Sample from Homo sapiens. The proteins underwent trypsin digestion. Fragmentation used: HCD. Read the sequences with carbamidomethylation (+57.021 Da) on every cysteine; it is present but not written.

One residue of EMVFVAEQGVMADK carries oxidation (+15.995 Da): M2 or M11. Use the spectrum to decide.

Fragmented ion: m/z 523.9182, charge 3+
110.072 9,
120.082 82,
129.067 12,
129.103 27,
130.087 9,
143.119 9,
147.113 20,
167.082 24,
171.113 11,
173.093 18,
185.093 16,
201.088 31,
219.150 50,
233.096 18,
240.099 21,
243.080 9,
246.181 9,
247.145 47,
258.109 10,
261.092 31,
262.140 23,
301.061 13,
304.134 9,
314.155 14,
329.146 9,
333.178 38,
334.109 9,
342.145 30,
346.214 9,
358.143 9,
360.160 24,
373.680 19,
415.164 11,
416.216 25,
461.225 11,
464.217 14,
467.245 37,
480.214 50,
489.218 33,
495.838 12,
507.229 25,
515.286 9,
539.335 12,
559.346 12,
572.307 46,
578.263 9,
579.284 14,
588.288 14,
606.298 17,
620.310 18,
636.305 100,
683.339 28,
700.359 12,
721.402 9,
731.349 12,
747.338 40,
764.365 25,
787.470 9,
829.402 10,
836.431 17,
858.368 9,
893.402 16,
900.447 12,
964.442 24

Localized to M11: EMVFVAEQGVM[+15.9949]ADK. The site that agrees with b(2) at 261.092, y(4) at 480.214 and y(6) at 636.305 is M11 and not M2.

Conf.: 99%
Fragment assignments: 147.11 y(1) +K, 262.14 y(2) +D, 333.18 y(3) +A, 480.21 y(4) +M[+15.9949], 579.28 y(5) +V, 636.31 y(6) +G, 764.37 y(7) +Q, 893.40 y(8) +E, 964.44 y(9) +A, 261.09 b(2) +EM, 360.16 b(3) +V, 507.23 b(4) +F, 606.30 b(5) +V, 129.10 y(1)-18, 130.09 y(1)-17, 416.22 y(4)-64, 515.29 y(5)-64, 572.31 y(6)-64, 747.34 y(7)-17, 373.68 y(7)-18^2+, 829.40 y(8)-64, 900.45 y(9)-64, 243.08 b(2)-18, 489.22 b(4)-18, 588.29 b(5)-18, 233.10 a(2), 143.12 internal-VA-28, 171.11 internal-VA, 173.09 internal-AE-28, 201.09 internal-AE, 219.15 internal-VF-28, 240.10 internal-EQ-18, 247.15 internal-VF, 258.11 internal-EQ, 304.13 internal-GVM[+15.9949], 329.15 internal-AEQ, 334.11 internal-M[+15.9949]AD, 346.21 internal-VFV, 120.08 F immonium